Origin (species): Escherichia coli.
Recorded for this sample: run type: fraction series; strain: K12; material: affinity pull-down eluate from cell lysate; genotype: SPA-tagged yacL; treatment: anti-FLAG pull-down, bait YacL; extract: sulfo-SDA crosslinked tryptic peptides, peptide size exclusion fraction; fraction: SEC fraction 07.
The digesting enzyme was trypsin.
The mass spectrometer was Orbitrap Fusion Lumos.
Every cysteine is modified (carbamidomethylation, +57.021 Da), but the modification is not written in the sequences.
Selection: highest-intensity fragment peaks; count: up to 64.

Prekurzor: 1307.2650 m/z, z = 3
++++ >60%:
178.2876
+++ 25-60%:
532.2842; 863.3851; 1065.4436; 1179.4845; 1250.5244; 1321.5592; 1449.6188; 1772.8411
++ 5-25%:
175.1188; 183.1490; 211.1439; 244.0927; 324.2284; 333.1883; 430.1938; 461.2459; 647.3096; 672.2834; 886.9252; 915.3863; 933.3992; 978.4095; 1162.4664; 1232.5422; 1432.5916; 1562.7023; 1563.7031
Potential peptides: {"LSNDELNM[Oxidation]LGEMIGEQDIEPLLQAANSDSEDAQSAR": 0.90}
Mods: oxidation on M8
Calculated mass: 3918.7735 Da
Precursor error: -0.1 ppm
Explained intensity: 83%
Bonds covered: 17 of 35
From protein: RNA polymerase-associated protein RapA (rapA, P60241)
Position in protein: 365-400
Identified fragments:
175.1188  y1
183.1490  internal PL-CO
211.1439  internal PL
244.0927  internal QD
324.2284  internal PLL
333.1883  y3
430.1938  b4
461.2459  y4
532.2842  y5
647.3096  y6
863.3851  y8
886.9252  y17++
915.3863  b8-H2O
933.3992  b8
978.4095  y9
1065.4436  y10
1162.4664  y11-NH3
1179.4845  y11
1232.5422  b11
1250.5244  y12
1321.5592  y13
1432.5916  y14-NH3
1449.6188  y14
1562.7023  y15
1563.7031  y15 iso1
1772.8411  y17